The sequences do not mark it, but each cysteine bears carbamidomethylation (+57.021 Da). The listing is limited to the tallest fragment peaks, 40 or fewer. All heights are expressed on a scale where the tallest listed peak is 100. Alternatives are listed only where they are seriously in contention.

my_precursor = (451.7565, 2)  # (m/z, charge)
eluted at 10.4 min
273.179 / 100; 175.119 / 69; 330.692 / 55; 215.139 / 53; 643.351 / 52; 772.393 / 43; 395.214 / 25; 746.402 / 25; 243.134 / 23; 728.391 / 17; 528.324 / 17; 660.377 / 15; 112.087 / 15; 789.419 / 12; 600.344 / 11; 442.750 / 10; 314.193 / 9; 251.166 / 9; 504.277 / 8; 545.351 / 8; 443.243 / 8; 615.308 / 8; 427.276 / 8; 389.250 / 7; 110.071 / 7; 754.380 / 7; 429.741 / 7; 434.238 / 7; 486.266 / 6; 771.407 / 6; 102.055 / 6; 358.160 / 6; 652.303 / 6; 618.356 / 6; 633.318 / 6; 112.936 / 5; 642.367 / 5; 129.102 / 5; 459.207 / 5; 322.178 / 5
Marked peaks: 175.12: y(1) +R, 545.35: y(4) +TIR, 273.18: y(4)++, 660.38: y(5) +D, 330.69: y(5)++, 789.42: y(6) +E, 395.21: y(6)++, 243.13: b(2) +LE, 358.16: b(3) +D, 459.21: b(4) +T, 728.39: b(6) +IR, 314.19: y(2)-NH3, 427.28: y(3)-NH3, 528.32: y(4)-NH3, 642.37: y(5)-H2O, 643.35: y(5)-NH3, 322.18: y(5)-NH3++, 771.41: y(6)-H2O, 772.39: y(6)-NH3, 215.14: a(2), 442.75: precursor-H2O++, 443.24: precursor-NH3++, 486.27: internal-DTIR, 102.06: imm. E, 112.09: imm. R-NH3
Candidate sequences:
  LEDTIRR, probability 0.95
Precursor error: +0.4 ppm
Explained intensity: 82%
Backbone bonds with an ion: 5 of 6

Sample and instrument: Sampled organism(s): Homo sapiens. Sample details: material: right atrium biopsy; clinical group: mitral valve regurgitation; fraction: 4. Protein cleavage by trypsin. MS2 spectra: HCD, acquired on Q Exactive.